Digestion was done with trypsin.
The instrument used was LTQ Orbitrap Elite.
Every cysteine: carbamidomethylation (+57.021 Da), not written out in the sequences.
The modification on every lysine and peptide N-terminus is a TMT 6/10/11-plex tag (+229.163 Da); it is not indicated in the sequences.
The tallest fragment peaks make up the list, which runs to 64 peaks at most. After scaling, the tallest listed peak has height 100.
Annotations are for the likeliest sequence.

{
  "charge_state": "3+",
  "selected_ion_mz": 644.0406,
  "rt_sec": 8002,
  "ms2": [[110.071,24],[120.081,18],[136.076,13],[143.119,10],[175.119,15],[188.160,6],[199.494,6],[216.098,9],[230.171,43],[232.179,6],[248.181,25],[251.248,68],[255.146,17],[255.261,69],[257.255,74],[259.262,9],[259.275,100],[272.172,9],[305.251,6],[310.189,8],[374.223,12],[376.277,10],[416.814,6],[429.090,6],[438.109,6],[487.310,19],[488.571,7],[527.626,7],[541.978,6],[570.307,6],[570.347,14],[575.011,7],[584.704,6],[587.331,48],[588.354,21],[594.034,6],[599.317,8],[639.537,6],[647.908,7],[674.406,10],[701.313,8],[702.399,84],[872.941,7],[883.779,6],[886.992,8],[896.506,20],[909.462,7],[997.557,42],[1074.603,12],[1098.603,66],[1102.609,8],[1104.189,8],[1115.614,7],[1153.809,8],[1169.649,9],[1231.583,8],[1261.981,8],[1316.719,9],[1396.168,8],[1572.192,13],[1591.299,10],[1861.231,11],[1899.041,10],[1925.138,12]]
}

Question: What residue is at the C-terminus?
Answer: Arginine [R].

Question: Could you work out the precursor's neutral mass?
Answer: (m/z − 1.00728) × 3 = 1929.100 Da.

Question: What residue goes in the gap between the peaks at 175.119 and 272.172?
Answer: The observed gap, 97.053, agrees with the residue mass of proline (P), 97.053.

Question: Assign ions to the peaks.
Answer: 175.12 y1 +R | 272.17 y2 +P | 587.33 y5 +PFA | 374.22 b2 +GS | 487.31 b3 +L | 588.35 b4 +T | 702.40 b5 +N | 1074.60 b9 | 255.15 y2-NH3 | 570.31 y5-NH3 | 896.51 y8-NH3 | 997.56 y9-NH3 | 1098.60 y10-NH3 | 570.35 b4-H2O | 674.41 a5 | 120.08 immonium F | 230.17 tag ion

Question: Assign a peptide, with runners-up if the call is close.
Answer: GSLTNITTGLRPFAPR
Certainty: 0.99
Alternative assignments: n/a

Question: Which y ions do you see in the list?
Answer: y1, y2 and y5.